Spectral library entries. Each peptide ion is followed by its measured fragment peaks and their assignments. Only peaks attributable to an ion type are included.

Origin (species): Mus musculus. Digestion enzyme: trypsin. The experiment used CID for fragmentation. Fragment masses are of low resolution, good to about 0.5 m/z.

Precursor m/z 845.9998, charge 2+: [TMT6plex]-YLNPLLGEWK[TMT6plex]
  365.23 = 89 = a1
  376.28 = 156 = y1
  393.20 = 279 = b1
  478.23 = 73 = a2
  506.26 = 311 = b2
  544.14 = 87 = y2-H2O
  562.26 = 478 = y2
  592.33 = 55 = a3
  620.24 = 934 = b3
  621.22 = 56 = b3 iso1
  674.21 = 92 = y3-NH3
  691.13 = 50 = y3
  748.23 = 620 = y4
  749.09 = 81 = y4 iso1
  830.47 = 335 = b5
  837.23 = 437 = precursor-H2O 2+
  861.26 = 203 = y5
  915.45 = 41 = a6
  943.34 = 396 = b6
  944.39 = 74 = b6 iso1
  974.29 = 93 = y6
  1053.61 = 49 = y7-H2O
  1071.72 = 999 = y7
  1129.51 = 338 = b8
  1130.55 = 61 = b8 iso1
  1185.57 = 448 = y8
  1298.73 = 266 = y9
  1299.69 = 44 = y9 iso1
  1315.57 = 104 = b9
Confidence: firm

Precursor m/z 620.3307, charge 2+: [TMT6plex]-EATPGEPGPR
  255.17 = 21 = y2-NH3
  359.26 = 91 = b1
  360.13 = 11 = b1 iso1
  409.21 = 111 = y4-NH3
  426.23 = 894 = y4
  427.29 = 51 = y4 iso1
  430.20 = 51 = b2
  503.28 = 21 = a3
  531.23 = 258 = b3
  611.28 = 174 = precursor-H2O 2+
  685.35 = 32 = b5
  709.18 = 87 = y7
  786.40 = 64 = a6
  796.27 = 40 = b6-H2O
  810.38 = 42 = y8
  811.22 = 16 = y8 iso1
  814.37 = 999 = b6
  881.46 = 101 = y9
Confidence: firm

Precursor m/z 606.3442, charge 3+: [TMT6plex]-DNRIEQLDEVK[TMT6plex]
  345.24 = 275 = b1
  376.31 = 999 = y1
  377.30 = 201 = y1 iso1
  475.40 = 223 = y2
  493.50 = 155 = b6 2+
  550.05 = 149 = b7 2+
  719.40 = 181 = y4
  721.56 = 126 = b10 2+
  737.12 = 602 = y10 2+
  814.52 = 518 = y5-H2O
Confidence: firm

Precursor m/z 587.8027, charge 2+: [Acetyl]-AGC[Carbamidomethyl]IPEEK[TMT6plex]
  331.11 = 65 = b3
  366.15 = 32 = y4 2+
  376.22 = 74 = y1
  416.14 = 32 = a4
  422.74 = 47 = y5 2+
  444.21 = 531 = b4
  445.14 = 40 = b4 iso1
  531.22 = 115 = y7 2+
  578.96 = 100 = precursor-H2O 2+
  731.28 = 999 = y4
  732.32 = 111 = y4 iso1
  844.49 = 50 = y5
Confidence: firm